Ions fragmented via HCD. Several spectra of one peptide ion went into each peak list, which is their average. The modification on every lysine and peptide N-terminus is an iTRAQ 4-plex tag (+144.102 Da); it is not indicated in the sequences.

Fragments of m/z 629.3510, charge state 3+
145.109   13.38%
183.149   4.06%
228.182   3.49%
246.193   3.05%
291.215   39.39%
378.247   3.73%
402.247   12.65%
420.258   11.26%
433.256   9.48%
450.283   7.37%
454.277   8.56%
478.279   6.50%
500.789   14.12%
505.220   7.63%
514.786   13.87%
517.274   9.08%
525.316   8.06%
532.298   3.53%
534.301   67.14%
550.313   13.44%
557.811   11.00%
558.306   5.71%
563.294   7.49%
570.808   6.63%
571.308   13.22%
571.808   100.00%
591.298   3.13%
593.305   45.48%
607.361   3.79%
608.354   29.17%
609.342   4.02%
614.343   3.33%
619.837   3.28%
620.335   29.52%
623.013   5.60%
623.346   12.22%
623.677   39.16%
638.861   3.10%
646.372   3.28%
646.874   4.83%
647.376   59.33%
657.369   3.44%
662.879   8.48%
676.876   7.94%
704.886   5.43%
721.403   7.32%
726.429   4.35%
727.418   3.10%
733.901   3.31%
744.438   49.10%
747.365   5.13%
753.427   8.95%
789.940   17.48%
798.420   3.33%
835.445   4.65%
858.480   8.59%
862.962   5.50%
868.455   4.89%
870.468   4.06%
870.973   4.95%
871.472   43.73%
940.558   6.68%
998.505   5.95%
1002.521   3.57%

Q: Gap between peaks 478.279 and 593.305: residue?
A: Gap: 115.026 | Match: aspartate (D) | Residue mass: 115.027

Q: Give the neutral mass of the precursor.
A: M = (m/z − 1.00728) × 3 = 1885.031 Da.

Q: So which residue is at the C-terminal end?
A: K = lysine.

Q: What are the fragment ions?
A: 291.22 (y1 +K), 420.26 (y2 +E), 534.30 (y3 +N), 744.44 (y5 +PI), 858.48 (y6 +N), 704.89 (y9++ +DKY), 789.94 (y11++ +GI), 478.28 (b3 +YGI), 593.31 (b4 +D), 433.26 (b5++ +K), 514.79 (b6++ +Y), 571.81 (b7++ +N), 620.34 (b8++ +P), 676.88 (b9++ +I), 733.90 (b10++ +N), 798.42 (b11++ +E), 402.25 (y2-H2O), 517.27 (y3-NH3), 726.43 (y5-H2O), 727.42 (y5-NH3), 638.86 (y8-NH3++), 563.29 (b7-NH3++), 450.28 (a3), 623.35 (prec-H2O+++), 623.68 (prec-NH3+++), 550.31 (internal KYN), 145.11 (tag ion)

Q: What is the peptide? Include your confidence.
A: YGIDKYNPINEK
Match probability: 99%

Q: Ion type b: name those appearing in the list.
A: b3, b4, b5, b6, b7, b8, b9, b10 and b11.

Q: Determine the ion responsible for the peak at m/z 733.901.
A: m/z 733.901 is assigned as b10++, that is, the first 10 residues (YGIDKYNPIN), charge 2+.